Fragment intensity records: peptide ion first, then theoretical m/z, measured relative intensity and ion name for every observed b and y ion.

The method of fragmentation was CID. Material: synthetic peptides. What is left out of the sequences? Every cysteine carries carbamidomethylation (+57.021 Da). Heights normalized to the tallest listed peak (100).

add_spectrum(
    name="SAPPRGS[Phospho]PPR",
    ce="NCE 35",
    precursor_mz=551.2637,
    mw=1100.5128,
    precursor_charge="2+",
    ions=[
    (943.45, 1, "y8"),
    (927.41, 1, "b9"),
    (846.40, 3, "y7"),
    (733.30, 15, "b7"),
    (593.24, 2, "y5"),
    (566.30, 1, "b6"),
    (536.22, 2, "y4"),
    (509.28, 1, "b5"),
    (507.75, 1, "y9²⁺"),
    (472.23, 100, "y8²⁺"),
    (464.21, 7, "b9²⁺"),
    (423.70, 21, "y7²⁺"),
    (375.18, 1, "y6²⁺"),
    (369.22, 90, "y3"),
    (353.18, 2, "b4"),
    (272.17, 2, "y2"),
    (175.12, 5, "y1")
]
)

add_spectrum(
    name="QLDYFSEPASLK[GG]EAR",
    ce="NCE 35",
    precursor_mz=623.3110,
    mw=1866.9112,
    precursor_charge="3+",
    ions=[
    (985.54, 12, "y8"),
    (888.49, 3, "y7"),
    (883.38, 4, "b7"),
    (870.43, 2, "y14²⁺"),
    (847.41, 4, "b14²⁺"),
    (817.45, 11, "y6"),
    (813.89, 17, "y13²⁺"),
    (811.89, 4, "b13²⁺"),
    (756.38, 9, "y12²⁺"),
    (747.37, 1, "b12²⁺"),
    (730.42, 5, "y5"),
    (674.85, 60, "y11²⁺"),
    (667.31, 1, "b5"),
    (617.34, 9, "y4"),
    (601.31, 71, "y10²⁺"),
    (557.80, 6, "y9²⁺"),
    (520.24, 1, "b4"),
    (493.27, 100, "y8²⁺"),
    (444.75, 1, "y7²⁺"),
    (409.23, 10, "y6²⁺"),
    (375.20, 9, "y3"),
    (365.71, 5, "y5²⁺"),
    (357.18, 1, "b3"),
    (309.17, 4, "y4²⁺"),
    (246.16, 11, "y2"),
    (242.15, 2, "b2")
]
)

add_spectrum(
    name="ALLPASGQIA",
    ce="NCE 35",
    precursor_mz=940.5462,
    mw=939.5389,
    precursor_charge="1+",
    ions=[
    (851.50, 93, "b9"),
    (756.43, 22, "y8"),
    (738.41, 32, "b8"),
    (643.34, 100, "y7"),
    (610.36, 3, "b7"),
    (553.33, 5, "b6"),
    (475.25, 3, "y5"),
    (466.30, 2, "b5")
]
)

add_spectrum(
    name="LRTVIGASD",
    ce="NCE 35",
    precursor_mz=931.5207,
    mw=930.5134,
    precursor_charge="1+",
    ions=[
    (818.44, 12, "y8"),
    (798.48, 100, "b8"),
    (711.45, 18, "b7"),
    (662.34, 1, "y7"),
    (640.41, 9, "b6"),
    (583.39, 13, "b5"),
    (561.29, 4, "y6"),
    (470.31, 12, "b4"),
    (462.22, 4, "y5"),
    (371.24, 7, "b3"),
    (270.19, 2, "b2")
]
)

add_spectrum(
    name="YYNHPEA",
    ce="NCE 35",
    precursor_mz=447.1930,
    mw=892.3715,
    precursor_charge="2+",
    ions=[
    (804.33, 4, "b6"),
    (730.32, 19, "y6"),
    (675.29, 1, "b5"),
    (578.24, 16, "b4"),
    (567.25, 100, "y5"),
    (441.18, 2, "b3"),
    (402.67, 27, "b6²⁺"),
    (365.66, 2, "y6²⁺"),
    (327.13, 32, "b2"),
    (316.15, 24, "y3"),
    (227.11, 3, "y4²⁺")
]
)

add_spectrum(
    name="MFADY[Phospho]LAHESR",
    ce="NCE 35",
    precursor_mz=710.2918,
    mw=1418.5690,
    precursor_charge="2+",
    ions=[
    (1288.54, 9, "y10"),
    (1245.46, 8, "b10"),
    (1158.43, 33, "b9"),
    (1141.47, 53, "y9"),
    (1070.43, 43, "y8"),
    (1029.39, 37, "b8"),
    (955.40, 29, "y7"),
    (892.33, 20, "b7"),
    (821.29, 10, "b6"),
    (712.37, 1, "y6"),
    (644.77, 55, "y10²⁺"),
    (623.24, 6, "b10²⁺"),
    (599.29, 58, "y5"),
    (579.72, 19, "b9²⁺"),
    (571.24, 100, "y9²⁺"),
    (535.72, 33, "y8²⁺"),
    (528.25, 76, "y4"),
    (515.20, 4, "b8²⁺"),
    (478.21, 14, "y7²⁺"),
    (465.18, 10, "b4"),
    (391.19, 31, "y3"),
    (356.69, 7, "y6²⁺"),
    (350.15, 12, "b3"),
    (279.12, 11, "b2"),
    (262.15, 19, "y2")
]
)

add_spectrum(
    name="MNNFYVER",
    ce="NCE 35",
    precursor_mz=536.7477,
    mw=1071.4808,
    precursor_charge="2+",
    ions=[
    (941.45, 26, "y7"),
    (898.38, 7, "b7"),
    (827.40, 85, "y6"),
    (769.33, 9, "b6"),
    (713.36, 49, "y5"),
    (670.27, 9, "b5"),
    (566.29, 100, "y4"),
    (507.20, 41, "b4"),
    (471.23, 16, "y7²⁺"),
    (414.21, 10, "y6²⁺"),
    (403.23, 38, "y3"),
    (360.13, 19, "b3"),
    (357.18, 3, "y5²⁺"),
    (304.16, 26, "y2"),
    (246.09, 35, "b2"),
    (175.12, 10, "y1")
]
)

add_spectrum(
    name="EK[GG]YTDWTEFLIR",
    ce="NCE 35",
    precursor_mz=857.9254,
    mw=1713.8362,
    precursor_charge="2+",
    ions=[
    (1540.73, 14, "b11"),
    (1427.65, 6, "b10"),
    (1343.66, 100, "y10"),
    (1314.56, 10, "b9"),
    (1180.60, 79, "y9"),
    (1167.50, 8, "b8"),
    (1079.55, 62, "y8"),
    (1038.45, 7, "b7"),
    (964.53, 83, "y7"),
    (937.41, 8, "b6"),
    (793.40, 30, "y11²⁺"),
    (778.45, 78, "y6"),
    (770.87, 2, "b11²⁺"),
    (751.33, 15, "b5"),
    (714.33, 2, "b10²⁺"),
    (677.40, 42, "y5"),
    (672.34, 3, "y10²⁺"),
    (636.30, 6, "b4"),
    (590.80, 2, "y9²⁺"),
    (584.25, 2, "b8²⁺"),
    (548.36, 54, "y4"),
    (535.25, 25, "b3"),
    (519.73, 2, "b7²⁺"),
    (469.21, 4, "b6²⁺"),
    (401.29, 30, "y3"),
    (389.73, 3, "y6²⁺"),
    (372.19, 20, "b2"),
    (288.20, 16, "y2")
]
)

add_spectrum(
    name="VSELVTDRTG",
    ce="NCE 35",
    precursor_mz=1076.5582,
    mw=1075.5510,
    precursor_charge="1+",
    ions=[
    (1001.53, 15, "b9"),
    (977.49, 5, "y9"),
    (900.48, 39, "b8"),
    (890.46, 4, "y8"),
    (761.42, 100, "y7"),
    (744.38, 3, "b7"),
    (648.33, 6, "y6"),
    (549.26, 3, "y5"),
    (528.30, 2, "b5"),
    (448.22, 5, "y4"),
    (429.23, 8, "b4"),
    (333.19, 32, "y3"),
    (316.15, 6, "b3")
]
)

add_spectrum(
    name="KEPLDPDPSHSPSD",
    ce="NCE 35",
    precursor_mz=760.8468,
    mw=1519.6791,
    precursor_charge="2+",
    ions=[
    (1392.59, 6, "y13"),
    (1263.55, 33, "y12"),
    (1203.56, 35, "b11"),
    (1166.50, 1, "y11"),
    (1116.53, 17, "b10"),
    (1053.41, 12, "y10"),
    (979.47, 5, "b9"),
    (938.39, 100, "y9"),
    (892.44, 2, "b8"),
    (795.39, 66, "b7"),
    (726.31, 78, "y7"),
    (696.80, 20, "y13²⁺"),
    (694.33, 72, "b13²⁺"),
    (680.36, 14, "b6"),
    (650.81, 3, "b12²⁺"),
    (632.28, 23, "y12²⁺"),
    (629.25, 13, "y6"),
    (602.29, 9, "b11²⁺"),
    (583.31, 98, "b5"),
    (558.77, 4, "b10²⁺"),
    (542.22, 7, "y5"),
    (527.21, 1, "y10²⁺"),
    (490.24, 3, "b9²⁺"),
    (469.70, 2, "y9²⁺"),
    (468.28, 8, "b4"),
    (405.16, 14, "y4"),
    (363.66, 1, "y7²⁺"),
    (355.20, 2, "b3"),
    (318.13, 18, "y3"),
    (258.14, 5, "b2"),
    (221.08, 1, "y2")
]
)